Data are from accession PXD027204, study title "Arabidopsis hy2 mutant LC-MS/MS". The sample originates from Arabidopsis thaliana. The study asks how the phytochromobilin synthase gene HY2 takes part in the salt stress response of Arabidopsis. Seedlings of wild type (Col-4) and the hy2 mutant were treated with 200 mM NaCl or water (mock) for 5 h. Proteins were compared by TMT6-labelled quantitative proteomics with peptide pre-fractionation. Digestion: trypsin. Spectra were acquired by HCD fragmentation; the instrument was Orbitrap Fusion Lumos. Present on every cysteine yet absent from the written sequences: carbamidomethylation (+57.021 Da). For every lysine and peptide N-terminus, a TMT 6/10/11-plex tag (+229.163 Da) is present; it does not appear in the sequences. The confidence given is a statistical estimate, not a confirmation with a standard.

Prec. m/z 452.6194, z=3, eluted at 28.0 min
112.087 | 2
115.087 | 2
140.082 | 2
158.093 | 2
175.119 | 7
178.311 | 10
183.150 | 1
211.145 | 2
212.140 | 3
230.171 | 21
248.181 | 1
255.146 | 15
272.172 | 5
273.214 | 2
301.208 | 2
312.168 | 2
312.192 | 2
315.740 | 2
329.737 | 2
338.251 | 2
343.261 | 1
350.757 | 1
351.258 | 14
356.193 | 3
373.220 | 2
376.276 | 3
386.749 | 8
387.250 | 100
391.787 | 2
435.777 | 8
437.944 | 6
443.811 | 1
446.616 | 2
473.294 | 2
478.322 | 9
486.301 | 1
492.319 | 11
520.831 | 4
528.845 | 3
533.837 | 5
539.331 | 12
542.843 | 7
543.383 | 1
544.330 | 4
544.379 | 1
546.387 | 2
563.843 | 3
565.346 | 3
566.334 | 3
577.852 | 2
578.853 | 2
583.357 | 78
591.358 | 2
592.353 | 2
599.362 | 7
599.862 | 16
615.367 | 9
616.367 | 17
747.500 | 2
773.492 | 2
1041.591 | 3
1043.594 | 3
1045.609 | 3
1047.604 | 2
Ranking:
#1 AKDPLTPR (confidence 0.99)
Modifications: only the fixed ones; Calculated mass: 1354.8338 Da; Mass error: +1.9 ppm; Cleavages seen: 7 of 7; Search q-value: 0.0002; Order taken from the database: none
Fragment annotation: 387.250 = b3(2+), 583.357 = y5, 230.171 = intact tag, 255.146 = y2-NH3, 492.319 = b5(2+), 435.777 = b4(2+), 542.843 = b6(2+), 175.119 = y1, 272.172 = y2, 533.837 = b6-H2O(2+), 565.346 = y5-H2O, 356.193 = y3-NH3, 566.334 = y5-NH3, 329.737 = b2(2+), 301.208 = b1, 112.087 = imm R-NH3, 312.192 = PLT internal, 158.093 = y1-NH3, 473.294 = KD internal, 273.214 = a1, 773.492 = b3, 446.616 = precursor-H2O(3+), 211.145 = PL internal, 373.220 = y3, 183.150 = PL-CO internal, 486.301 = y4